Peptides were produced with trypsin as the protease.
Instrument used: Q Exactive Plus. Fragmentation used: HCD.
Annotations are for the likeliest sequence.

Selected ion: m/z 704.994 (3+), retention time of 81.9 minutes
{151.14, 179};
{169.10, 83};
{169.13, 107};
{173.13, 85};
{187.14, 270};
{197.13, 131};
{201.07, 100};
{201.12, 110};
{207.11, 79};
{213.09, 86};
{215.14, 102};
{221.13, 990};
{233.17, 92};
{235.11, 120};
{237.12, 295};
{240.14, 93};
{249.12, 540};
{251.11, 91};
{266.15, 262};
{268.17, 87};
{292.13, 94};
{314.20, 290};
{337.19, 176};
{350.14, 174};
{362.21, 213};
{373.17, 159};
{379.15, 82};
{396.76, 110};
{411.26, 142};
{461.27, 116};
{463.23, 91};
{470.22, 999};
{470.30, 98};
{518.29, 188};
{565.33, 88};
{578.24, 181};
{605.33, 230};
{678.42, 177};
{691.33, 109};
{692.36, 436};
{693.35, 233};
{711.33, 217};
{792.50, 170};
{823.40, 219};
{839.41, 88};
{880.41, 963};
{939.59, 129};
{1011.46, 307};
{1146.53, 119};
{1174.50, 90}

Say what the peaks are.
151.14 is y1 | 207.11 is int. FS-CO | 221.13 is a2 | 235.11 is int. FS | 249.12 is b2 | 292.13 is int. SGF | 314.20 is y2 | 350.14 is int. FSD | 362.21 is b3 | 461.27 is y3 | 518.29 is y4 | 605.33 is y5 | 692.36 is y6 | 711.33 is b6 | 823.40 is y7 | 880.41 is y8 | 1011.46 is y9 | 1174.50 is y10

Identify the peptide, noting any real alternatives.
TFIFSDLDYMGMSSGFYK[+4.0251] 0.99

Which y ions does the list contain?
y1, y2, y3, y4, y5, y6, y7, y8, y9 and y10.